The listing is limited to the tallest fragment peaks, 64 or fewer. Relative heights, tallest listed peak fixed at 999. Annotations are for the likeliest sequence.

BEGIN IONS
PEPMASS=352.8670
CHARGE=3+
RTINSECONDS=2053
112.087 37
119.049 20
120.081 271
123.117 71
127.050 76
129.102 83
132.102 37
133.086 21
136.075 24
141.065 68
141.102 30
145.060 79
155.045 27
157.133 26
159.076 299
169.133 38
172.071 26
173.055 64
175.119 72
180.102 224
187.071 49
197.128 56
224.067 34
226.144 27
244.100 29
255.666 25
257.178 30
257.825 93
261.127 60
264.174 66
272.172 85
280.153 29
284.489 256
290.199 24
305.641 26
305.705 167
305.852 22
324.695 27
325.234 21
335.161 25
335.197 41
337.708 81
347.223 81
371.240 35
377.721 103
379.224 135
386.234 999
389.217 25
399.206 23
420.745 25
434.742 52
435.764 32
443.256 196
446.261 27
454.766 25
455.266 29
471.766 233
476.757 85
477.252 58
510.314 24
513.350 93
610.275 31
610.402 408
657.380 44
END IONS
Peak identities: y5+ at 610.402 | a2+ at 159.076 | y5++ at 305.705 | y6++ at 379.224 | y4+ at 513.350 | y6-CH4SO++ at 347.223 | y1+ at 175.119 | b2+ at 187.071 | R-NH3 immonium at 112.087 | y7++ at 435.764 | y4++ at 257.178
Matches:
1. DALM(+15.99)PPKLR (99%)
PTMs: oxidation on M4; Formula: C46H81N13O13S; Explained intensity: 25%; Bonds covered: 5 of 8; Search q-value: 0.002; Observed mass: 1055.579 Da; Order not fixed by the main ion series: D1-A2, P6-L8

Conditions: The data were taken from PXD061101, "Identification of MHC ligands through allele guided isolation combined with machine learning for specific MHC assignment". Organism: Homo sapiens. Sample conditions: strain: LP-1; material: cell line MHC class I immunopeptides; extract: 20% acetonitrile C18 elution. Digestion enzyme: none used. Spectra were recorded on Q Exactive using HCD fragmentation.